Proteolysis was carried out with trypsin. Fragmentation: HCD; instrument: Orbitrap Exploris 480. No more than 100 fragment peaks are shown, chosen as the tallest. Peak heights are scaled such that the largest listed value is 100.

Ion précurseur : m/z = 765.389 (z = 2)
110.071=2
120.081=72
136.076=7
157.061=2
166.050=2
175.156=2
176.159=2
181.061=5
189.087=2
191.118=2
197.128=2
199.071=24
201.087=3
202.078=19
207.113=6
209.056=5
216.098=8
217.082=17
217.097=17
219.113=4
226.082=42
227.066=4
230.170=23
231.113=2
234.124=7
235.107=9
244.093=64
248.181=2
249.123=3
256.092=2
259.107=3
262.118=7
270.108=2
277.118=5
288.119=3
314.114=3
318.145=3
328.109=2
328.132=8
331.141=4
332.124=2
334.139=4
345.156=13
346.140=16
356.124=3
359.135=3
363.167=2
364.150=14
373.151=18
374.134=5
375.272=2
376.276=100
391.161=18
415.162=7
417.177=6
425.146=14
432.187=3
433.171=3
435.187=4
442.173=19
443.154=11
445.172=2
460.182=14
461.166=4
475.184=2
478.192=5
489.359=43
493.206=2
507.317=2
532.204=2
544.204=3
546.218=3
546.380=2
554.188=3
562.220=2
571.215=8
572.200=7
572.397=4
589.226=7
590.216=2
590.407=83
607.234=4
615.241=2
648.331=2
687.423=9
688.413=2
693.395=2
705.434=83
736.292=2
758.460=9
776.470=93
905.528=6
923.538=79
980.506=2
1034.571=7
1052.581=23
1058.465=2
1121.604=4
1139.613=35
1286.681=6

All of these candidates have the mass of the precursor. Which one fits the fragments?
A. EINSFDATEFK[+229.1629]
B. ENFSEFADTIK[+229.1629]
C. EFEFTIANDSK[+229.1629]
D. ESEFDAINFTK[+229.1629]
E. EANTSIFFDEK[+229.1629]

Answer: B
b and y ions matched in the spectrum: 1 for A, 13 for B, 2 for C, 2 for D and 2 for E.

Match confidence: firm
Labelled peaks: {"376.276": "y1", "489.359": "y2", "590.407": "y3", "705.434": "y4", "776.470": "y5", "923.538": "y6", "1052.581": "y7", "1139.613": "y8", "1286.681": "y9", "244.093": "b2", "391.161": "b3", "478.192": "b4", "607.234": "b5", "572.397": "y3-H2O", "687.423": "y4-H2O", "688.413": "y4-NH3", "758.460": "y5-H2O", "905.528": "y6-H2O", "1034.571": "y7-H2O", "1121.604": "y8-H2O", "226.082": "b2-H2O", "227.066": "b2-NH3", "373.151": "b3-H2O", "374.134": "b3-NH3", "460.182": "b4-H2O", "461.166": "b4-NH3", "589.226": "b5-H2O", "736.292": "b6-H2O", "216.098": "a2", "363.167": "a3", "189.087": "int SE-CO", "191.118": "int FA-CO", "199.071": "int SE-H2O", "207.113": "int FS-CO", "217.082": "int SE", "217.097": "int FS-H2O", "219.113": "int FA", "234.124": "int NF-CO", "235.107": "int FS", "249.123": "int EF-CO", "259.107": "int EF-H2O", "262.118": "int NF", "270.108": "int ADT-H2O", "277.118": "int EF", "288.119": "int ADT", "334.139": "int FAD", "346.140": "int FSE-H2O", "364.150": "int FSE", "435.187": "int SEFA", "120.081": "imm F", "230.170": "intact tag"}